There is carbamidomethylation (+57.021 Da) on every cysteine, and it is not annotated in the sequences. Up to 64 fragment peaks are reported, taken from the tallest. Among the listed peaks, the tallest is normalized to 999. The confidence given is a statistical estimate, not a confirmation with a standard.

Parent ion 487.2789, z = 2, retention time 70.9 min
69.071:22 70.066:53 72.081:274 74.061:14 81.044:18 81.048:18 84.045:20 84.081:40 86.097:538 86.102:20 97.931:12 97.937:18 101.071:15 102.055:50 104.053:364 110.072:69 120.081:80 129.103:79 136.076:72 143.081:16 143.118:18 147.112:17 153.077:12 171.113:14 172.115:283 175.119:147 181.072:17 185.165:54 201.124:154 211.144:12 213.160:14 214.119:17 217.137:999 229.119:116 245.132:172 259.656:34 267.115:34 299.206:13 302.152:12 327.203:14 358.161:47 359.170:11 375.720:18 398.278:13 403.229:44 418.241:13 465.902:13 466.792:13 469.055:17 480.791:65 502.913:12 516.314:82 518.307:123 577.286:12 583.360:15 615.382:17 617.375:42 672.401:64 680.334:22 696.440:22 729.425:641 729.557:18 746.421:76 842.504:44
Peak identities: 175.12 is y1 +R, 403.23 is y3 +VE, 516.31 is y4 +L, 615.38 is y5 +V, 672.40 is y6 +G, 729.43 is y7 +G, 842.50 is y8 +I, 245.13 is b2 +MI, 302.15 is b3 +G, 359.17 is b4 +G, 217.14 is a2, 143.12 is internal IG-CO, 171.11 is internal IG, 185.17 is internal VL-CO, 201.12 is internal VE-CO, 213.16 is internal VL, 214.12 is internal GGV, 229.12 is internal VE, 327.20 is internal IGGV, 72.08 is imm V, 84.05 is imm E-H2O, 86.10 is imm L/I, 102.06 is imm E, 104.05 is imm M
Match: MIGGVLVER
Conf.: near certain, 99%
Modifications: none
Molecular formula: C42H76N12O12S
Calculated mass: 972.5426 Da
Error: +0.6 ppm
Explained intensity: 72%
Cleavages seen: 7 of 8
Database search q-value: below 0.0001
From protein: Prefoldin subunit 2 (NEMVEDRAFT_v1g148111, A7T6Q6)
Precursor neutral mass: 972.543 Da

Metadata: organism=Nematostella vectensis. Peptides were generated by digestion with trypsin. These are HCD spectra acquired on Q Exactive.